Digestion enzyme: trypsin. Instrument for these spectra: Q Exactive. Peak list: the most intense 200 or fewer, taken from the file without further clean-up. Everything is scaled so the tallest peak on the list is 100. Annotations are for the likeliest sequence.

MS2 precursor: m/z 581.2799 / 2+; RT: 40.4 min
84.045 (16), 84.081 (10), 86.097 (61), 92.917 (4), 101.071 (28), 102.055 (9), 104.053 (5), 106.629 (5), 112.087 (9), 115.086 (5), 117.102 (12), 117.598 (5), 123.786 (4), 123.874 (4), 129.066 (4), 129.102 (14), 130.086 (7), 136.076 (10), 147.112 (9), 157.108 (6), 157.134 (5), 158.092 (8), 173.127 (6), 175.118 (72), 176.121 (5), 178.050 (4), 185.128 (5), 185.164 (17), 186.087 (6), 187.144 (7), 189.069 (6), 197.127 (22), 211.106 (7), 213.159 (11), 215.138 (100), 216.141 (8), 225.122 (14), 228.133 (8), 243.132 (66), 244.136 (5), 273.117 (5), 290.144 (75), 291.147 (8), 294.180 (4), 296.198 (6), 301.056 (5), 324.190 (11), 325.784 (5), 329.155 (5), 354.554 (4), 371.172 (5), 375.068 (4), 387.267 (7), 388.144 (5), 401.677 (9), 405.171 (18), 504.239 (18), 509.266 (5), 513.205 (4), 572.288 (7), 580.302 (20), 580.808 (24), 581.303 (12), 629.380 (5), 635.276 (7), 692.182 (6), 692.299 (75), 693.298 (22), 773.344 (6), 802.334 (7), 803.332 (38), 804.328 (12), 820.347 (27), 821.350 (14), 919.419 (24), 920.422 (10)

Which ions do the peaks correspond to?
- 175.12: y1
- 290.14: y2
- 405.17: y3
- 504.24: y4
- 635.28: y5
- 692.30: y6
- 919.42: y8
- 243.13: b2
- 157.11: y1-H2O
- 158.09: y1-NH3
- 273.12: y2-NH3
- 388.14: y3-NH3
- 803.33: y7-NH3
- 401.68: y7-H2O 2+
- 225.12: b2-H2O
- 324.19: b3-H2O
- 509.27: b5-H2O
- 102.06: a1
- 215.14: a2
- 185.16: internal LV-CO
- 186.09: internal QG
- 189.07: internal GM
- 213.16: internal LV
- 228.13: internal VQ
- 84.05: immonium E-H2O
- 86.10: immonium L/I
- 101.07: immonium Q
- 104.05: immonium M
- 112.09: immonium R-NH3
- 176.12: y1 iso1
- 216.14: a2 iso1
- 244.14: b2 iso1
- 291.15: y2 iso1
- 693.30: y6 iso1
- 804.33: y7-NH3 iso1
- 920.42: y8 iso1

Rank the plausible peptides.
ELVQGMVDDR
Posterior probability: 0.99

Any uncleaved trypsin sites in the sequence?
Zero missed sites.